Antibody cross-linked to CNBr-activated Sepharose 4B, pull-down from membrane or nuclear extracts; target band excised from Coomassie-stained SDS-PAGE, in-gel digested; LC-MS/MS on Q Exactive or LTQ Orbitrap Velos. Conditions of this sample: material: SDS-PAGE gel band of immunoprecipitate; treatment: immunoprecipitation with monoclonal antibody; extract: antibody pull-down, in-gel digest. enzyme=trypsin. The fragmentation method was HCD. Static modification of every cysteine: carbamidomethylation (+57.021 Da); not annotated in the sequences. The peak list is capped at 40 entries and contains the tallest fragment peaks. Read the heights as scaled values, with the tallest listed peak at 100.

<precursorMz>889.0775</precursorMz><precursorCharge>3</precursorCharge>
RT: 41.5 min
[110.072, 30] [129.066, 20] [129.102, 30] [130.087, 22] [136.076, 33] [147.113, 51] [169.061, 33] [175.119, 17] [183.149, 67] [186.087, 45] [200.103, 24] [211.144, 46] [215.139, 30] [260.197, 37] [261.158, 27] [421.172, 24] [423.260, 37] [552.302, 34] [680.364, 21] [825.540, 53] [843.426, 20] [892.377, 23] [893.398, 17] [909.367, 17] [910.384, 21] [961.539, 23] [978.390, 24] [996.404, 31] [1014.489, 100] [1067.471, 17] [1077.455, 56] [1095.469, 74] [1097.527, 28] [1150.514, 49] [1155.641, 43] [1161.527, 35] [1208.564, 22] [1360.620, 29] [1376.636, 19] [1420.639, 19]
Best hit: GQDEDQVHSVPIAQM(ox)GNYQEYLK (0.99)
Molecular formula: C114H173N31O41S
Matched intensity: 73%
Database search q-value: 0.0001
From protein: Integrator complex subunit 6 (INTS6, Q9UL03)
Residues: 573-595
Species: Homo sapiens
Neutral mass: 2664.211 Da
Order not shown by the fragments: G1-Q2, D3-H8, P11-I12, G16-N17
Peak annotations: y(8) (1014.489); b(10) (1095.469); internal PI-28 (183.149); b(10)-18 (1077.455); y(1) (147.113); internal PI (211.144); b(2) (186.087); y(3) (423.260); y(2) (260.197); y(9) (1161.527); y(4) (552.302); b(2)-17 (169.061); immonium Y (136.076); b(9) (996.404); immonium H (110.072); y(1)-18 (129.102); y(11) (1360.620); y(9)-64 (1097.527); b(9)-18 (978.390); internal YQE (421.172); internal AQ (200.103); y(1)-17 (130.087); y(5) (680.364); y(6) (843.426); b(13) (1376.636); b(8) (909.367); a(10) (1067.471)